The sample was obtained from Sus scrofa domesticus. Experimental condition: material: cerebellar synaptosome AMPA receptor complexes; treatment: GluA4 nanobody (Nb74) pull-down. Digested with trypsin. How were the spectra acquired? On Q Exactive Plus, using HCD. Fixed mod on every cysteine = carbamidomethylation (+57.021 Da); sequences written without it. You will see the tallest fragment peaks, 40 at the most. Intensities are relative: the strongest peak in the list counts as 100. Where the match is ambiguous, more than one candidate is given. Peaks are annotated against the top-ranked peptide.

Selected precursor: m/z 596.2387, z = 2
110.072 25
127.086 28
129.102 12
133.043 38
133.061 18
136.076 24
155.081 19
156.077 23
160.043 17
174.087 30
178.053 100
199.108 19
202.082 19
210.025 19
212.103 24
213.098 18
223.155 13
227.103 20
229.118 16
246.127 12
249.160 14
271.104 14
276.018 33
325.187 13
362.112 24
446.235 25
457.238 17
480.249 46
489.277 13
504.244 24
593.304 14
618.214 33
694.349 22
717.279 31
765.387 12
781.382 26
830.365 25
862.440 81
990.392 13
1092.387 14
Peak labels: 156.077 -> y1 +H, 213.098 -> y2 +G, 618.214 -> y5 +CNM, 717.279 -> y6 +V, 830.365 -> y7 +I, 990.392 -> y8 +C, 202.082 -> b2 +NS, 362.112 -> b3 +C, 174.087 -> a2, 110.072 -> imm(H), 133.043 -> imm(C(cam))
Best candidate: NSCIVCNMGH
Estimated probability: 99%
Mods: only the fixed ones | Chemical formula: C45H74N16O16S3 | Calculated mass: 1190.4631 Da | Error: -0.2 ppm | Bond coverage: 6 of 9 | Cleavage: one end was not made by the enzyme | Order not fixed by the main ion series: N1-S2, C6-M8